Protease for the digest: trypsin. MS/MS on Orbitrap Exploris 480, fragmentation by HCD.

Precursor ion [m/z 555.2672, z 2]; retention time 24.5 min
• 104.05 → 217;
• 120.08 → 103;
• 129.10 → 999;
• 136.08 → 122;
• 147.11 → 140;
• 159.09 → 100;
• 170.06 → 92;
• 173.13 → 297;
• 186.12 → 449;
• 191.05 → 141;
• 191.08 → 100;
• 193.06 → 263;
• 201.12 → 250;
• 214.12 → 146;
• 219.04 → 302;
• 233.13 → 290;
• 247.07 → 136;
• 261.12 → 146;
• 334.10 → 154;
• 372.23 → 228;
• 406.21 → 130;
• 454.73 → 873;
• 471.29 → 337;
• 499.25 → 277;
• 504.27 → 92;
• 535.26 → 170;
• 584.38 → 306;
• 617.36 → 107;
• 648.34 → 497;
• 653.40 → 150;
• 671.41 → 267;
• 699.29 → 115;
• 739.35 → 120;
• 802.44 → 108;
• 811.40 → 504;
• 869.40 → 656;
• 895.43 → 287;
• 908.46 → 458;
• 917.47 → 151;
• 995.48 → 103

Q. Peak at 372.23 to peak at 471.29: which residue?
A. gap=99.06; residue=valine (V); residue mass=99.07

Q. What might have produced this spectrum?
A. {"SGKVVLSMDCA": "90%"}

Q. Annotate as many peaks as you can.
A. 471.29 (b5), 584.38 (b6), 671.41 (b7), 193.06 (y2), 372.23 (b4), 104.05 (Imm-M), 917.47 (b9), 653.40 (b7-H2O), 802.44 (b8)
Apparently also in the isolation window: ISPYLEQMK, 2+, precursor 554.79. Ions: 147.11 (y1), 201.12 (b2), 406.21 (y3), 535.26 (y4), 648.34 (y5), 811.40 (y6), 908.46 (y7), 995.48 (y8)